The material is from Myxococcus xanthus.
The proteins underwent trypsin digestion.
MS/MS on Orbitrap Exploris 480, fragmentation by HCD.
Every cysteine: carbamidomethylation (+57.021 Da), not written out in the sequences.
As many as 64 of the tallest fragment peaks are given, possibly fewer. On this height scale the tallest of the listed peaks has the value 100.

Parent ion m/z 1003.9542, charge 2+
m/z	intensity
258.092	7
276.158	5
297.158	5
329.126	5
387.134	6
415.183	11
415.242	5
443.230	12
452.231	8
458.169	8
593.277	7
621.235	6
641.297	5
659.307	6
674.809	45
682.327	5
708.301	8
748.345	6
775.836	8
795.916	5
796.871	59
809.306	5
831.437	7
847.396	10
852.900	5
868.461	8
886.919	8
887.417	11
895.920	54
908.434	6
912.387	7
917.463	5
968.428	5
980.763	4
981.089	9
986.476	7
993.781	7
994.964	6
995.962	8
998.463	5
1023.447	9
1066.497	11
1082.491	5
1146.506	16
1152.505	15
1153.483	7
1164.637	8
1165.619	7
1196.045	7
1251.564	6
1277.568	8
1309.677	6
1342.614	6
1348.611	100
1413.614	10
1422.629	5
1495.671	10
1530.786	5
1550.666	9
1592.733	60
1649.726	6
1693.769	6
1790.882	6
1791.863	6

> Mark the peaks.
y2 +EK = 276.16; y5 +TSE = 593.28; y6 +D = 708.30; y8 +SI = 908.43; y9 +D = 1023.45; y10 +E = 1152.51; y11 +V = 1251.56; y12 +P = 1348.61; y12 2+ = 674.81; y13 +F = 1495.67; y13 2+ = 748.35; y14 +P = 1592.73; y14 2+ = 796.87; y15 +T = 1693.77; y15 2+ = 847.40; y16 2+ +P = 895.92; b4 = 415.18; b6 +PF = 659.31; y16-H2O 2+ = 886.92; y16-NH3 2+ = 887.42; b6-H2O = 641.30; p-H2O 2+ = 994.96; internal PTPF = 443.23

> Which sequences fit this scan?
1. SEPTPFPVEDSIDTSEEK [99%]

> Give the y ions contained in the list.
y2, y5, y6, y8, y9, y10, y11, y12, y13, y14, y15 and y16.

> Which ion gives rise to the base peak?
m/z 1348.611, ion y12, the last 12 residues (PVEDSIDTSEEK), charge 1+.

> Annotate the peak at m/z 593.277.
What appears at m/z 593.277 is y5, namely the last 5 residues (TSEEK), charge 1+.

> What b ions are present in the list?
b4 and b6.